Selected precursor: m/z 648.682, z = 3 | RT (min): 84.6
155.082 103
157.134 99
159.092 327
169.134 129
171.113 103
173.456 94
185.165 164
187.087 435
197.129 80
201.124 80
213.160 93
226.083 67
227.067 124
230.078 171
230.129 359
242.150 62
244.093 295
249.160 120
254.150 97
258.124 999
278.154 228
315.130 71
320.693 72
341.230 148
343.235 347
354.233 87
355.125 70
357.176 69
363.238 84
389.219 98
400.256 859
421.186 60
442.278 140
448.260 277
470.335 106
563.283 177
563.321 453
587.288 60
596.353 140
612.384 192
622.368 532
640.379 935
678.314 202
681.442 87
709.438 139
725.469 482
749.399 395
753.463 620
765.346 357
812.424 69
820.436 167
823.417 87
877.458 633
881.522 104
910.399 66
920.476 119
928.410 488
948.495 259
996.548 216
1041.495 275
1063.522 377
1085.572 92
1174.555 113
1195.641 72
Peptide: ALRTPTIQDAGAWYGPVK (confidence 99%)
Chemical formula: C89H138N24O25 | Calculated monoisotopic mass: 1943.0265 Da | Backbone bonds with an ion: 12 of 17 | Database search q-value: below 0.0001 | Protein's organism: Fusobacterium nucleatum | Order not fixed by the main ion series: A1-R3, P5-T6, P16-K18
Fragment matches: internal GP = 155.082, a2 = 157.134, imm(W) = 159.092, internal PV-28 = 169.134, internal PV = 197.129, internal AW-28 = 230.129, internal IQ = 242.150, internal QD = 244.093, internal GPV = 254.150, internal AW = 258.124, internal QDA = 315.130, b6^2 = 320.693, b3 = 341.230, y3 = 343.235, internal IQD = 357.176, y4 = 400.256, internal AWY = 421.186, b4 = 442.278, y5 = 563.321, y11-18^2 = 587.288, a6 = 612.384, b6-18 = 622.368, b6 = 640.379, a7 = 725.469, y6 = 749.399, b7 = 753.463, y7 = 820.436, y8 = 877.458, b8 = 881.522, y9 = 948.495, b9 = 996.548, y10 = 1063.522, y11-17 = 1174.555, b12 = 1195.641

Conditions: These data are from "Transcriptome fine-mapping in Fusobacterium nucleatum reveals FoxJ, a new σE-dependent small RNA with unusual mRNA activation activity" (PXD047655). The sample is from Fusobacterium nucleatum subsp. nucleatum ATCC 23726. The sample: strain: ATCC 23726; material: cells; genome: NZ_CP028109.1. Proteolysis: trypsin. Acquisition details: instrument Orbitrap Fusion, fragmentation HCD.